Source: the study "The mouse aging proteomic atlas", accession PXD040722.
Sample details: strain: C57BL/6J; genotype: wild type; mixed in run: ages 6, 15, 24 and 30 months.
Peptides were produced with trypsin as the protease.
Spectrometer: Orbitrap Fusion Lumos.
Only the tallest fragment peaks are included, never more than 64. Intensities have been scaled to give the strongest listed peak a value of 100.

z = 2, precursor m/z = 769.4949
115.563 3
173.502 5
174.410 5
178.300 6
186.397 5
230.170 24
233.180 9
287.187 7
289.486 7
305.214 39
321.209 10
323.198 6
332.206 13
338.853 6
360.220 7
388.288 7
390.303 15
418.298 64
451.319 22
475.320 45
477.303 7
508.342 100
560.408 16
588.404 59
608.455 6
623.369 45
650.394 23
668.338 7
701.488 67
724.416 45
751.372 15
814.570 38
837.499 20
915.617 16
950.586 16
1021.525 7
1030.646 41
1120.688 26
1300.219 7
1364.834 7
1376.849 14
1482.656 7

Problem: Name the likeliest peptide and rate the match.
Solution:
  [+304.2071]-IGILITDGK[+304.2071] 0.99

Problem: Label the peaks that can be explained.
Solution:
y1	451.319
y2	508.342
y3	623.369
y4	724.416
y5	837.499
y6	950.586
y8	1120.688
b1	418.298
b2	475.320
b3	588.404
b4	701.488
b5	814.570
b6	915.617
b7	1030.646
a1	390.303
a3	560.408
intact tag	305.214

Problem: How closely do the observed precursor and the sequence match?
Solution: m/z calculated: 769.4941. Resulting error: +1.1 ppm.